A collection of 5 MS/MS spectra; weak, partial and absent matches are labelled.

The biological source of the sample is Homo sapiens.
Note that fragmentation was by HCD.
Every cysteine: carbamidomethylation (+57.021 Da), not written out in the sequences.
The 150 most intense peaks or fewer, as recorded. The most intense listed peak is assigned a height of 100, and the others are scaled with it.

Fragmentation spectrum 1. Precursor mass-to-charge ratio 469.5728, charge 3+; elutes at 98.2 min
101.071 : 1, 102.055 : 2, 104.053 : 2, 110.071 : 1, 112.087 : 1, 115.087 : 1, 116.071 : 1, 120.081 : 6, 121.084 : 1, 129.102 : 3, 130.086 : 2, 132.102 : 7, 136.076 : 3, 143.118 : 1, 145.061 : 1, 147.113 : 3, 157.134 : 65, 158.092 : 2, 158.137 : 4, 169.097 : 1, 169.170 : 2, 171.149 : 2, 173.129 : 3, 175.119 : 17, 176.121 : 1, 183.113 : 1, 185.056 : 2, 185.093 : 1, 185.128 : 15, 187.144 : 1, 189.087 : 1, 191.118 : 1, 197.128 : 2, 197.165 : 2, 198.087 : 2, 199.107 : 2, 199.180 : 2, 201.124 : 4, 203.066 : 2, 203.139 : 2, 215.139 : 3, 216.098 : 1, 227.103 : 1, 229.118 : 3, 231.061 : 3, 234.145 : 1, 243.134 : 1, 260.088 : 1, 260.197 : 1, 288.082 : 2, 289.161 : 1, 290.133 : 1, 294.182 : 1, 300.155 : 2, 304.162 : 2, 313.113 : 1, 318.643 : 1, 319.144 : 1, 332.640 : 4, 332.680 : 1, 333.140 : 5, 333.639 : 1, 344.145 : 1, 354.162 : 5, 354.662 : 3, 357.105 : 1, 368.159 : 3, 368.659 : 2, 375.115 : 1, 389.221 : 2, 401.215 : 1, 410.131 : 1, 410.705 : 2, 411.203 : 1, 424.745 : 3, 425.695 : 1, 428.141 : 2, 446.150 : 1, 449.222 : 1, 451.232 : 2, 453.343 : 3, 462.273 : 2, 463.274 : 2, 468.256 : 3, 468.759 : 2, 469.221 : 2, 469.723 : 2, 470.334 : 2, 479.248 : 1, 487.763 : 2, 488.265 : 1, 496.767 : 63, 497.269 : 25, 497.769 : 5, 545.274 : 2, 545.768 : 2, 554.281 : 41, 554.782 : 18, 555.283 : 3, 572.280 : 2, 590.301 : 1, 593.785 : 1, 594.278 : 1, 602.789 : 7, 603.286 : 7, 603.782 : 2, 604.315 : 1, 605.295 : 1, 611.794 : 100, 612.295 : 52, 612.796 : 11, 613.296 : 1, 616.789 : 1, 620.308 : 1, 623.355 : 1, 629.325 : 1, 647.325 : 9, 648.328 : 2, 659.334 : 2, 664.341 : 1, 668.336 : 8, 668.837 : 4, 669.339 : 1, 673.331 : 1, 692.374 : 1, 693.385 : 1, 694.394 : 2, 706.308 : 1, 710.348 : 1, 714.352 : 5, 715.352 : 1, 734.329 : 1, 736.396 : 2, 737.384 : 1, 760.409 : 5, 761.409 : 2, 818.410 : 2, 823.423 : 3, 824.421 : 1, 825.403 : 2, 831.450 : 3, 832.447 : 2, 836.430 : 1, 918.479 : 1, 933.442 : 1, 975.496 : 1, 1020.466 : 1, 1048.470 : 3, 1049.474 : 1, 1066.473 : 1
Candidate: ALDDGSALGRFER (99%)
Modified residues: none; Formula: C59H95N19O21; Bond coverage: 10 of 12; Observed mass: 1405.697 Da
Peaks accounted for: imm E (102.06) | imm R-NH3 (112.09) | imm F (120.08) | imm F isotope (121.08) | internal GS (145.06) | a2 (157.13) | y1-NH3 (158.09) | a2 isotope (158.14) | y1 (175.12) | y1 isotope (176.12) | b2 (185.13) | internal GSA-H2O (198.09) | internal LD-CO (201.12) | internal DD-CO (203.07) | internal GSA (216.10) | internal LD (229.12) | internal DD (231.06) | internal DGS (260.09) | internal DDG (288.08) | b3 (300.16) | y2 (304.16) | y5^2+ (332.68) | internal LDD (344.15) | internal DDGS (375.12) | y6^2+ (389.22) | y7^2+ (424.75) | y3 (451.23) | y9-H2O^2+ (487.76) | y9-H2O^2+ isotope (488.27) | y9^2+ (496.77) | y9^2+ isotope (497.27) | y9^2+ 2nd isotope (497.77) | y10-H2O^2+ (545.27) | y10-NH3^2+ (545.77) | y10^2+ (554.28) | y10^2+ isotope (554.78) | y10^2+ 2nd isotope (555.28) | y4-NH3 (590.30) | y11-H2O^2+ (602.79) | y11-NH3^2+ (603.29) | y11-NH3^2+ isotope (603.78) | y11^2+ (611.79) | y11^2+ isotope (612.30) | y11^2+ 2nd isotope (612.80) | y11^2+ 3rd isotope (613.30) | y5-NH3 (647.33) | y5-NH3 isotope (648.33) | y12-H2O^2+ (659.33) | y12^2+ (668.34) | y12^2+ isotope (668.84) | y12^2+ 2nd isotope (669.34) | y6-NH3 (760.41) | y6-NH3 isotope (761.41) | y7-NH3 (831.45) | y7-NH3 isotope (832.45) | y8-NH3 (918.48) | y9-NH3 (975.50)

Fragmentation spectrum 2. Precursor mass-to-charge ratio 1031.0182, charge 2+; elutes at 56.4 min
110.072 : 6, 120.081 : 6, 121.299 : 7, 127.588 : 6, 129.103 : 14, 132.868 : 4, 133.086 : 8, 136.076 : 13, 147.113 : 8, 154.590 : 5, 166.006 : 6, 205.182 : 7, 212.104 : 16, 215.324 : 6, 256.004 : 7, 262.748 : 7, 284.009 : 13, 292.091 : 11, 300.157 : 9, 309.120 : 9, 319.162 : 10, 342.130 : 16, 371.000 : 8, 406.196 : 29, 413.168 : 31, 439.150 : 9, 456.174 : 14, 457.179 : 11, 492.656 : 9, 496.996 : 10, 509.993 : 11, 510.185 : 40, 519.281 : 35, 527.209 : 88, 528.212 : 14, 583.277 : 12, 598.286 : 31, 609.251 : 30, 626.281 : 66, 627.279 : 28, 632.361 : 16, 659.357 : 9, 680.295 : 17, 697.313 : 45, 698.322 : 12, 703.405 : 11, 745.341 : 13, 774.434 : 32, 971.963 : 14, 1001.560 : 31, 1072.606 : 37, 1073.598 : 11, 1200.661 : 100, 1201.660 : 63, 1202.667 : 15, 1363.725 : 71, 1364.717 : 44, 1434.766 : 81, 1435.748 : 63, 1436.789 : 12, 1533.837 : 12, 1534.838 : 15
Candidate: NPDEAVAYGAAVQAAILSGDK as its M+1 isotope (90%)
Modified residues: none; Formula: C89H142N24O32; Bond coverage: 15 of 20; Observed mass: 2060.022 Da (M+1 peak)
Peaks accounted for: y1-H2O (129.10) | imm Y (136.08) | y1 (147.11) | b2 (212.10) | internal EAV (300.16) | b3-H2O (309.12) | y3 (319.16) | internal PDE (342.13) | y4 (406.20) | internal PDEA (413.17) | b4-NH3 (439.15) | b4 (456.17) | b5-NH3 (510.19) | y5 (519.28) | b5 (527.21) | b5 isotope (528.21) | internal PDEAVA (583.28) | a6 (598.29) | b6-NH3 (609.25) | b6 (626.28) | y6 (632.36) | b7-NH3 (680.30) | b7 (697.31) | b7 isotope (698.32) | y7 (703.41) | y8 (774.43) | y10 (1001.56) | y11 (1072.61) | y13 (1200.66) | y13 isotope (1201.66) | y13 2nd isotope (1202.67) | y14 (1363.73) | y14 isotope (1364.72) | y15 (1434.77) | y16 (1533.84) | y16 isotope (1534.84)

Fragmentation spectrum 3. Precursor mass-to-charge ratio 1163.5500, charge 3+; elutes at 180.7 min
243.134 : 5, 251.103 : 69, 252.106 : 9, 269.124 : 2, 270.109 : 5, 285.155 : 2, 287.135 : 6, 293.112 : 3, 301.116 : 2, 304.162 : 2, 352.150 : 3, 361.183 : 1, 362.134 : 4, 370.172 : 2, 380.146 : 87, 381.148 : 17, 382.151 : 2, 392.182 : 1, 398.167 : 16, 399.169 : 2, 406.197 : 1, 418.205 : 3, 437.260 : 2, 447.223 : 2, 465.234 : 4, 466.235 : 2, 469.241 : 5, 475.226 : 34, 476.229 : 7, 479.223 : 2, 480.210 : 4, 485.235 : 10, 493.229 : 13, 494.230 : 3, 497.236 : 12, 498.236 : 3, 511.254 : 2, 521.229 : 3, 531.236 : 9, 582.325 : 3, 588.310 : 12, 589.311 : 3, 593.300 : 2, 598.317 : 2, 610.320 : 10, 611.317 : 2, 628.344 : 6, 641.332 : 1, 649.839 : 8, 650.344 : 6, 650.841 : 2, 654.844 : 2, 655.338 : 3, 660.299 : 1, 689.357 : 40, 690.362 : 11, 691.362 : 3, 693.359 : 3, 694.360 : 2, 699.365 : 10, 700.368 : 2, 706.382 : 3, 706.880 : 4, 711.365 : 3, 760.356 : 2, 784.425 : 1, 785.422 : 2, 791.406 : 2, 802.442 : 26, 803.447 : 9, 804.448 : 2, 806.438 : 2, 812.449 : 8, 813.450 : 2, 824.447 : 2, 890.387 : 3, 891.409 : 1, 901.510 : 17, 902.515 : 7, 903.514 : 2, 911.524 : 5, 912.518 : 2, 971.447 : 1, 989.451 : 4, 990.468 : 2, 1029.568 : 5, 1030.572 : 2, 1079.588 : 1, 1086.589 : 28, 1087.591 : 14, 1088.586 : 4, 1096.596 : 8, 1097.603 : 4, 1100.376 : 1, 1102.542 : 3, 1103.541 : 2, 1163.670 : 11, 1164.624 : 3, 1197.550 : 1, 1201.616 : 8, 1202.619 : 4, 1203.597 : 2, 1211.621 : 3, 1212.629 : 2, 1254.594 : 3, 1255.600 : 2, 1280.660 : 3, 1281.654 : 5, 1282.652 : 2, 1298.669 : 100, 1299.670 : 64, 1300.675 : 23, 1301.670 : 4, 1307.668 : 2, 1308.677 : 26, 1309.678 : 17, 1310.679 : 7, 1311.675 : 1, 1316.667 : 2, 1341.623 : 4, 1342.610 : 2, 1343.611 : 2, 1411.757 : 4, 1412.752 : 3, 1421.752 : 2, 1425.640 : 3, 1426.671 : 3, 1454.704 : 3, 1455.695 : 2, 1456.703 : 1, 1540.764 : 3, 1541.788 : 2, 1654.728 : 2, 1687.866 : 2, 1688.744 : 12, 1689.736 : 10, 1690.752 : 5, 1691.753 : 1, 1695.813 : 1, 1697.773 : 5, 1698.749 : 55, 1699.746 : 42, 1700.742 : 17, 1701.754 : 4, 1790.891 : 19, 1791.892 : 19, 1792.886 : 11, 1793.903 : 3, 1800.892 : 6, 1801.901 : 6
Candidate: FEQEMATAASSSSLEKSYELPDGQVITIGNER as its M+1 isotope (70%); alternatively FEQ(+0.98)EMATAASSSSLEKSYELPDGQVITIGNER (20%)
Observed mass: 3487.628 Da (M+1 peak)
Peaks accounted for, taking the likeliest candidate: internal LE (243.13) | internal SY (251.10) | internal SY isotope (252.11) | internal PDG (270.11) | internal GQV (285.16) | y2-NH3 (287.14) | internal YE (293.11) | internal DGQ (301.12) | y2 (304.16) | internal SYE-H2O (362.13) | internal SYE (380.15) | internal SYE isotope (381.15) | internal SYE 2nd isotope (382.15) | internal PDGQ (398.17) | internal PDGQ isotope (399.17) | internal YEL (406.20) | y3 (418.21) | y4 (475.23) | y4 isotope (476.23) | internal SYEL (493.23) | internal SYEL isotope (494.23) | internal PDGQV (497.24) | internal PDGQV isotope (498.24) | y5 (588.31) | y5 isotope (589.31) | internal PDGQVI (610.32) | y12^2+ (649.84) | y12^2+ isotope (650.34) | y12^2+ 2nd isotope (650.84) | y6 (689.36) | y6 isotope (690.36) | y6 2nd isotope (691.36) | y13^2+ (706.38) | y13^2+ isotope (706.88) | y7-H2O (784.43) | y7-NH3 (785.42) | y7 (802.44) | y7 isotope (803.45) | y7 2nd isotope (804.45) | y8 (901.51) | y8 isotope (902.52) | y8 2nd isotope (903.51) | y9 (1029.57) | y9 isotope (1030.57) | y10 (1086.59) | y10 isotope (1087.59) | y10 2nd isotope (1088.59) | y11 (1201.62) | y11 isotope (1202.62) | y12-H2O (1280.66) | y12-NH3 (1281.65) | y12-NH3 isotope (1282.65) | y12 (1298.67) | y12 isotope (1299.67) | y12 2nd isotope (1300.68) | y12 3rd isotope (1301.67) | y13 (1411.76) | y13 isotope (1412.75) | b16 (1697.77) | y16 (1790.89) | y16 isotope (1791.89) | y16 2nd isotope (1792.89) | y16 3rd isotope (1793.90)

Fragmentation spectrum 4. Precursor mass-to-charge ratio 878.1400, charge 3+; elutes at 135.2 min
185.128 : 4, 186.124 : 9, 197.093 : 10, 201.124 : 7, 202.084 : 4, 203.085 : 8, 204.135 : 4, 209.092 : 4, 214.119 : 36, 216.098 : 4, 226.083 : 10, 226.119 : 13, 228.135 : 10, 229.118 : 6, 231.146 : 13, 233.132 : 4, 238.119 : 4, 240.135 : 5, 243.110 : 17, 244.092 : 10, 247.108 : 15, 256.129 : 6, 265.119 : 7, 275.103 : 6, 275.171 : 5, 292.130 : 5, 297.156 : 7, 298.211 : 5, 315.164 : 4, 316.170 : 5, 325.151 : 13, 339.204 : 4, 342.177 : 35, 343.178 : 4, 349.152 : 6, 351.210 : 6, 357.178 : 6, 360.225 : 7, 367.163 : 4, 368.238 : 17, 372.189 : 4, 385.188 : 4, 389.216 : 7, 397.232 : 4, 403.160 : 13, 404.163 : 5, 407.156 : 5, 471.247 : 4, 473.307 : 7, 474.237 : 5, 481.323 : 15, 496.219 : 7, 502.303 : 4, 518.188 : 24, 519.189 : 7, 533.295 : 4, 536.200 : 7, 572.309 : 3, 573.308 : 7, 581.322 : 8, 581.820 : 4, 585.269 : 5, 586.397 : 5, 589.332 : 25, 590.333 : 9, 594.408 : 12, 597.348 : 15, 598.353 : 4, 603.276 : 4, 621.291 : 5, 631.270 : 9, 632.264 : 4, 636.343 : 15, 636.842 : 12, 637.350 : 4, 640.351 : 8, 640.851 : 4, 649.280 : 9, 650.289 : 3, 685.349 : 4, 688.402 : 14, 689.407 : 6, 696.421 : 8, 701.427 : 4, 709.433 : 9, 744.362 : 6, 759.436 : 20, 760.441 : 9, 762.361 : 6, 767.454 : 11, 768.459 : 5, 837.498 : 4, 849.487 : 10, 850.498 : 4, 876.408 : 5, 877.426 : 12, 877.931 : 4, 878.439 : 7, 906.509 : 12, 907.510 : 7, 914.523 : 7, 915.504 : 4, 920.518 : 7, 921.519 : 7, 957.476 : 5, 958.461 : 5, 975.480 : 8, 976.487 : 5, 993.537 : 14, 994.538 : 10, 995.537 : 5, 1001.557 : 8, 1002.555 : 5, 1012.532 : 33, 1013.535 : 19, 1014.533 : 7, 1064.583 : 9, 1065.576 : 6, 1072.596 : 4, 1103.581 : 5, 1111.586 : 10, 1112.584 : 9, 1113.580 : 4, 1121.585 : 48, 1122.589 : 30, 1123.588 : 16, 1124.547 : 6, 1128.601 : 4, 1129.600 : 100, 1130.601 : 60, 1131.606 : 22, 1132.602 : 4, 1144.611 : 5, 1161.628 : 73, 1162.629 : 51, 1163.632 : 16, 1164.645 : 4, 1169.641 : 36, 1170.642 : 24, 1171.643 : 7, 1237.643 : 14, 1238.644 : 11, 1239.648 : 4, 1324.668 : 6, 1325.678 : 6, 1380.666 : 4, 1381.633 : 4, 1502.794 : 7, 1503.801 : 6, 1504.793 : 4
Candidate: TVSSLQESGLKVNQPASFAVSLNGAK (99%)
Modified residues: none; Formula: C114H190N32O39; Bond coverage: 13 of 25; Observed mass: 2631.398 Da
Peaks accounted for: b2 (201.12) | internal PAS-H2O (238.12) | internal NGA (243.11) | internal PAS (256.13) | y3 (275.17) | internal QPA (297.16) | internal SLN (315.16) | internal VNQ (342.18) | internal VNQ isotope (343.18) | b4-H2O (357.18) | y4-NH3 (372.19) | y4 (389.22) | internal PASFA (474.24) | y5 (502.30) | y6-NH3 (572.31) | internal PASFAV (573.31) | y12^2+ (581.32) | y12^2+ isotope (581.82) | y6 (589.33) | y6 isotope (590.33) | y13-H2O^2+ (636.34) | y13-H2O^2+ isotope (636.84) | y7 (688.40) | y7 isotope (689.41) | y8 (759.44) | y8 isotope (760.44) | y9 (906.51) | y9 isotope (907.51) | y10 (993.54) | y10 isotope (994.54) | y10 2nd isotope (995.54) | y11 (1064.58) | y22^2+ (1129.60) | y12-NH3 (1144.61) | y12 (1161.63) | y12 isotope (1162.63) | y12 2nd isotope (1163.63) | y12 3rd isotope (1164.65) | y15 (1502.79) | y15 isotope (1503.80) | y15 2nd isotope (1504.79)
Probable co-eluting peptide: MALNSPQPGPVESELGK, 2+, precursor 877.44. Ions: b2 (203.09) | y2 (204.14) | b3 (316.17) | y5 (533.30) | y10 (1012.53) | y12 (1237.64)

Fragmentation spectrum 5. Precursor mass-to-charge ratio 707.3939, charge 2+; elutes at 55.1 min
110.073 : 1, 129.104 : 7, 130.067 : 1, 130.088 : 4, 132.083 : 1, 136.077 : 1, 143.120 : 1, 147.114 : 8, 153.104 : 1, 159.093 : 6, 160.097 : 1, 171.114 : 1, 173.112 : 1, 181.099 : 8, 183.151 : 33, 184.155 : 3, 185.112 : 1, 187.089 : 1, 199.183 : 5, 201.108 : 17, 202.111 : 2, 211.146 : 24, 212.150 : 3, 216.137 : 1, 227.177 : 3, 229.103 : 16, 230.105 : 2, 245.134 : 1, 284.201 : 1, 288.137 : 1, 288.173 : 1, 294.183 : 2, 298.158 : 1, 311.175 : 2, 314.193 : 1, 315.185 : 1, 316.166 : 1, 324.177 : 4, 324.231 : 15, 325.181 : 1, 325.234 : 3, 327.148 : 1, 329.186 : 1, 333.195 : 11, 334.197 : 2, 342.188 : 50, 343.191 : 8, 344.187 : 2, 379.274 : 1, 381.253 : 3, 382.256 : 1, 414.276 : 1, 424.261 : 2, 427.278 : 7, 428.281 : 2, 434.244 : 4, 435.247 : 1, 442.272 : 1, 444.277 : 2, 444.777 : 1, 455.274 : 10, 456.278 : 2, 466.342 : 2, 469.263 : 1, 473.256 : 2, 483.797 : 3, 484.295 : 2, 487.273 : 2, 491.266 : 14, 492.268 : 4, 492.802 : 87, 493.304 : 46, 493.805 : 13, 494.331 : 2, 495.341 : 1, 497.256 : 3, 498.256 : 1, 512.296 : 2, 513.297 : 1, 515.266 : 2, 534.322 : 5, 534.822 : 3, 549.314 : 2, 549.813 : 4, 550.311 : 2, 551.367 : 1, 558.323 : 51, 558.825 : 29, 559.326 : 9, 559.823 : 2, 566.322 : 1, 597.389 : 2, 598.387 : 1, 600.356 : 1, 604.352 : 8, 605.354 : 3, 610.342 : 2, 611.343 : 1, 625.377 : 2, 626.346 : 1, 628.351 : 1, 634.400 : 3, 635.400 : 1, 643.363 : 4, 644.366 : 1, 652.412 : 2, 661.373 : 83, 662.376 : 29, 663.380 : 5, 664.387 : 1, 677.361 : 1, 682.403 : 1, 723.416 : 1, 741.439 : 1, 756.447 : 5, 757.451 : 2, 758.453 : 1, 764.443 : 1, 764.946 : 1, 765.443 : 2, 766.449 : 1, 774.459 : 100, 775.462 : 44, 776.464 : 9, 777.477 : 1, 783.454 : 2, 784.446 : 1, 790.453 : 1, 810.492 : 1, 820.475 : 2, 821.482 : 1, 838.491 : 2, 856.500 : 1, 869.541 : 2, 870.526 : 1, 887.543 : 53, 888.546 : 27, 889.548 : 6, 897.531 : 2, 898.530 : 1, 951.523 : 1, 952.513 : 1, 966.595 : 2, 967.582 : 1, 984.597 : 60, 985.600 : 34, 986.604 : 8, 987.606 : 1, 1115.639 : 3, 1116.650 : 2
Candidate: (+42.01)-QKMPLIGLGTWK (85%)
Modified residues: acetylation on the N-terminus; Formula: C66H108N16O16S; Bond coverage: 10 of 11; Observed mass: 1412.773 Da
Peaks accounted for: y1-H2O (129.10) | y1-NH3 (130.09) | internal IG-CO (143.12) | y1 (147.11) | imm W (159.09) | imm W isotope (160.10) | internal IG (171.11) | internal PL-CO (183.15) | internal PL-CO isotope (184.16) | internal LI-CO (199.18) | internal MP-CO (201.11) | internal MP-CO isotope (202.11) | internal PL (211.15) | internal PL isotope (212.15) | internal LI (227.18) | internal MP (229.10) | internal MP isotope (230.11) | internal LIG (284.20) | internal TW (288.14) | y2-H2O (315.19) | y2-NH3 (316.17) | internal PLI (324.23) | internal PLI isotope (325.23) | internal GLGT (329.19) | y2 (333.20) | y2 isotope (334.20) | internal MPL (342.19) | internal MPL isotope (343.19) | internal PLIG (381.25) | internal PLIG isotope (382.26) | y3 (434.24) | y3 isotope (435.25) | y8^2+ (444.28) | y8^2+ isotope (444.78) | internal MPLI (455.27) | internal MPLI isotope (456.28) | y4-H2O (473.26) | y9-H2O^2+ (483.80) | y9-H2O^2+ isotope (484.30) | y4 (491.27) | y4 isotope (492.27) | y9^2+ (492.80) | y9^2+ isotope (493.30) | y9^2+ 2nd isotope (493.81) | y10-H2O^2+ (549.31) | y10-NH3^2+ (549.81) | y10-NH3^2+ isotope (550.31) | y10^2+ (558.32) | y10^2+ isotope (558.83) | y10^2+ 2nd isotope (559.33) | y10^2+ 3rd isotope (559.82) | y5 (604.35) | y5 isotope (605.35) | y6-H2O (643.36) | y6-H2O isotope (644.37) | y6 (661.37) | y6 isotope (662.38) | y6 2nd isotope (663.38) | y6 3rd isotope (664.39) | y7-H2O (756.45) | y7-H2O isotope (757.45) | y7-H2O 2nd isotope (758.45) | y7 (774.46) | y7 isotope (775.46) | y7 2nd isotope (776.46) | y8-H2O (869.54) | y8 (887.54) | y8 isotope (888.55) | y8 2nd isotope (889.55) | y9-H2O (966.60) | y9 (984.60) | y9 isotope (985.60) | y9 2nd isotope (986.60) | y9 3rd isotope (987.61) | y10 (1115.64) | y10 isotope (1116.65)